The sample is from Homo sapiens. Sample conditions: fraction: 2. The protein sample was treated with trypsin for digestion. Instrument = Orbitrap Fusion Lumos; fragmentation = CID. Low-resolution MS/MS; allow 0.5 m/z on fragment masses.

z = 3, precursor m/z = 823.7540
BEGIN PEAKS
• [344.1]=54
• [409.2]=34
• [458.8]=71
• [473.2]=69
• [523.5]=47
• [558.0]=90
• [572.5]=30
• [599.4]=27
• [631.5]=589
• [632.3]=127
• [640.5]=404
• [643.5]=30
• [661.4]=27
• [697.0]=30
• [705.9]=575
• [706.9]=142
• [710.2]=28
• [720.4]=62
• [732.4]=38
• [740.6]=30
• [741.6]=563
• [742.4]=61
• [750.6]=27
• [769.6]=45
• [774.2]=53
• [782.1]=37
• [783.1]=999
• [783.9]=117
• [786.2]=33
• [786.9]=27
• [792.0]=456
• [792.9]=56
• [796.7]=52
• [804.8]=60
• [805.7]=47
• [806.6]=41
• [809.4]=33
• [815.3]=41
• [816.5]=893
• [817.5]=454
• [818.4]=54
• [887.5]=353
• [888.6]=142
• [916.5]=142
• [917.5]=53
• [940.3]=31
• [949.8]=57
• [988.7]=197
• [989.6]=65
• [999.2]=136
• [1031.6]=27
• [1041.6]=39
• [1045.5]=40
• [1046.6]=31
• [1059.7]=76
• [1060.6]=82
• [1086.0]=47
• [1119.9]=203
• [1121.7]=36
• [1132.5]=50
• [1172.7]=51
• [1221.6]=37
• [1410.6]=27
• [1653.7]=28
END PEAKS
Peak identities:
344.1 → b1
473.2 → y4
558.0 → b9-H2O 2+
572.5 → y5
599.4 → b4
631.5 → b10-H2O 2+
640.5 → b10 2+
697.0 → b11-H2O 2+
705.9 → b11 2+
732.4 → b12-H2O 2+
741.6 → b12 2+
783.1 → b13-H2O 2+
792.0 → b13 2+
816.5 → y7
887.5 → y8
916.5 → b7
917.5 → b7 M+1
988.7 → y9
989.6 → y9 M+1
999.2 → b17 2+
1041.6 → y10-H2O
1045.5 → b8
1046.6 → b8 M+1
1059.7 → y10
1119.9 → b19 2+
1132.5 → b9
1172.7 → y11-H2O
1410.6 → b11
1653.7 → b14
Peptide call: (+229.16)-NPSAM(+15.99)AVESFMATAPFVQIGR
Probability correct: 0.99
Molecular formula: C106[13C]4H174N27[15N]O32S2
Bond coverage: 13 of 20
Order not shown by the fragments: P2-A4, M5-V7, P15-F16, Q18-I19, G20-R21